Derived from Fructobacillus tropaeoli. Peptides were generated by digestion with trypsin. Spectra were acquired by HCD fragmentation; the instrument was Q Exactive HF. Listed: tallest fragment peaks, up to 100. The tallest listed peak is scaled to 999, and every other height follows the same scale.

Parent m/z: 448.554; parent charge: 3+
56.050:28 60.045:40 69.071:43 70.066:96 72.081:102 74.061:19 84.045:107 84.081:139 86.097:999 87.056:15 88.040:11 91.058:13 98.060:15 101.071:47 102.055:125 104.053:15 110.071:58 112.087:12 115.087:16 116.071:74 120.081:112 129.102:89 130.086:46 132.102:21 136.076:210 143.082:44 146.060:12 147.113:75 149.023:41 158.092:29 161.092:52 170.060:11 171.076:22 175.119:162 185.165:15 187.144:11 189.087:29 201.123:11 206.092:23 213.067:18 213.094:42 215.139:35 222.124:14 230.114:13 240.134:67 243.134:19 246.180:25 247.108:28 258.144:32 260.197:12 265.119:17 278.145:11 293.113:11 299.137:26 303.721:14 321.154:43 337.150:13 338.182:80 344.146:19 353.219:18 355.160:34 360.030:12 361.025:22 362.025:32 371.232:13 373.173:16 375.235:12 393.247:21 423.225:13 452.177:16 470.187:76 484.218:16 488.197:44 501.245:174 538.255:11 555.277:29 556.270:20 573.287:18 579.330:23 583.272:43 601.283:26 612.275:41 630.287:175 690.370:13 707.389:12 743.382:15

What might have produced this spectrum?
* EKDDILEYYR	99%

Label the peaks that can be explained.
175.119 -> y1, 338.182 -> y2, 501.245 -> y3, 630.287 -> y4, 258.144 -> b2, 373.173 -> b3, 488.197 -> b4, 601.283 -> b5, 158.092 -> y1-17, 321.154 -> y2-17, 484.218 -> y3-17, 612.275 -> y4-18, 240.134 -> b2-18, 355.160 -> b3-18, 470.187 -> b4-18, 583.272 -> b5-18, 102.055 -> a1, 573.287 -> a5, 215.139 -> internal LE-28, 243.134 -> internal LE, 265.119 -> internal EY-28, 293.113 -> internal EY, 344.146 -> internal DDI, 84.045 -> E-18 immonium, 84.081 -> K-17 immonium, 86.097 -> L/I immonium, 88.040 -> D immonium, 112.087 -> R-17 immonium, 136.076 -> Y immonium

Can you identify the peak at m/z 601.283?
mz=601.283; ion=b5; description=the first 5 residues (EKDDI), charge 1+

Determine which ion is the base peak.
The signal at m/z 86.097 corresponds to L/I immonium, namely the immonium ion of leucine or isoleucine.

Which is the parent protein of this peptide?
Integral membrane protein (FTRO_0050410, A0A3F3H9S8), residues 18 to 27 (other genes whose proteins hold it: 1).